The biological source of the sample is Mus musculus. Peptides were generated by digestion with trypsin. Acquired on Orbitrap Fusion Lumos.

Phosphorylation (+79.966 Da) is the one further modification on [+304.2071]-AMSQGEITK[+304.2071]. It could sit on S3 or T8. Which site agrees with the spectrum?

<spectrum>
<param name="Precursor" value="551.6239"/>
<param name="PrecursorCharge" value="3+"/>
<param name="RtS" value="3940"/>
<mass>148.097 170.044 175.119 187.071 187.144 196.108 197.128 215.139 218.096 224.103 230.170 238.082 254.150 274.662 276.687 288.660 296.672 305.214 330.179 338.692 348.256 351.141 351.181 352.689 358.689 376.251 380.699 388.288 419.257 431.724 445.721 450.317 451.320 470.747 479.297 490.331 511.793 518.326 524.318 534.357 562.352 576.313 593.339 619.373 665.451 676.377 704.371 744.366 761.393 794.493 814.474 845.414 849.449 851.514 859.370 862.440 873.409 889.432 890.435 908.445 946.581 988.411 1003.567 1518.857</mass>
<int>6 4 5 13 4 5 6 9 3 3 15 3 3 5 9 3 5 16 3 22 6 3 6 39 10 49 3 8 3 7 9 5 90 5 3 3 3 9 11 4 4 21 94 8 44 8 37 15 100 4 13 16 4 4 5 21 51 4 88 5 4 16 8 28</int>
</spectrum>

Modified at S3: [+304.2071]-AMS[+79.9663]QGEITK[+304.2071]. y2++ at 276.687, y3 at 665.451 and b6 at 988.411 can be explained by S3 but not by T8.

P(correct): 99%
Fragment matches: 451.320 = y1, 276.687 = y2++, 665.451 = y3, 794.493 = y4, 851.514 = y5, 376.251 = b1, 859.370 = b5, 988.411 = b6, 534.357 = y2-H2O, 576.313 = b3-H3PO4, 704.371 = b4-H3PO4, 761.393 = b5-H3PO4, 890.435 = b6-H3PO4, 348.256 = a1, 479.297 = a2, 187.071 = int(GE), 187.144 = int(IT-CO), 197.128 = int(IT-H2O), 215.139 = int(IT), 305.214 = cleaved tag